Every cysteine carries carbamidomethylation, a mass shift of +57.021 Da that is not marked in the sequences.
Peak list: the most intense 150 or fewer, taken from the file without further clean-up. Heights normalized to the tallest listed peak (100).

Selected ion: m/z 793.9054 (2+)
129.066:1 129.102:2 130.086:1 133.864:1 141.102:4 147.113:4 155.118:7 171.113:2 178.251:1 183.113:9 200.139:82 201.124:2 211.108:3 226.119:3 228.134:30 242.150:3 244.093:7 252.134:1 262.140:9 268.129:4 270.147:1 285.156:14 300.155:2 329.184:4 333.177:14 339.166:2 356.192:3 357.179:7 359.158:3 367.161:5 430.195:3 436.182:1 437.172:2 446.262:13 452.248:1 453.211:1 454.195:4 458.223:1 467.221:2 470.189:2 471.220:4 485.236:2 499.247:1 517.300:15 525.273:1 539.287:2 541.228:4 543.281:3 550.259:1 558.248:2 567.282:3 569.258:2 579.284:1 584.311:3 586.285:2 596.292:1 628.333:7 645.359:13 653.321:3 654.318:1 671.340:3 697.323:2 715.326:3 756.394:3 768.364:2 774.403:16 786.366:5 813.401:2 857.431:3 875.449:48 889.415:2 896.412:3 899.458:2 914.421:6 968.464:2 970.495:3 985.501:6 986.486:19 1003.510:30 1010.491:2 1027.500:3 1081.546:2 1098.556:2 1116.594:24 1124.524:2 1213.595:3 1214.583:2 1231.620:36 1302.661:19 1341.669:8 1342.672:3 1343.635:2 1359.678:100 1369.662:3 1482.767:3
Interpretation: NIGADLQTEQALADK
Estimated probability: 0.99
Chemical formula: C66H111N19O26; Mass error: +0.9 ppm; Explained intensity: 82%; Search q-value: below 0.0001; Protein's organism: Staphylococcus aureus; Precursor neutral mass: 1585.796 Da; Residues whose order the peaks leave open: N1-I2
Peak identities: internal-GA (129.066), y1-H2O+ (129.102), y1-NH3+ (130.086), y1+ (147.113), internal-IG (171.113), a2+ (200.139), b2-NH3+ (211.108), b2+ (228.134), internal-LQ (242.150), internal-GAD (244.093), y2+ (262.140), b3-NH3+ (268.129), b3+ (285.156), internal-ADL (300.155), y3+ (333.177), b4-NH3+ (339.166), b4+ (356.192), internal-DLQ (357.179), internal-QTE (359.158), internal-TEQA (430.195), y4+ (446.262), b5-H2O+ (453.211), b5-NH3+ (454.195), internal-DLQT (458.223), b5+ (471.220), y5+ (517.300), b6-NH3+ (567.282), b6+ (584.311), y6-NH3+ (628.333), y6+ (645.359), y13-H2O++ (671.340), y7-H2O+ (756.394), y7+ (774.403), y8-H2O+ (857.431), y8+ (875.449), y9-H2O+ (985.501), y9-NH3+ (986.486), y9+ (1003.510), y10+ (1116.594), b11-NH3+ (1124.524), y11-NH3+ (1214.583), y11+ (1231.620), y12+ (1302.661), y13-H2O+ (1341.669), y13-H2O+ isotope (1342.672), y13+ (1359.678)

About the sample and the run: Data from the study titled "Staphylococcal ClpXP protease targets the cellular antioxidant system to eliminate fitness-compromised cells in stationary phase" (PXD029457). Material from Staphylococcus aureus was analysed. 100 µg protein reduced (DTT), alkylated (iodoacetamide), trypsin digested, C18 cleaned; 500 ng on 50 cm PepMap C18 nanoLC, 155 min gradient; Orbitrap Fusion Lumos DDA, HCD, MS1 120k, MS2 30k. The proteins were cleaved with trypsin. Data acquired on Orbitrap Fusion Lumos.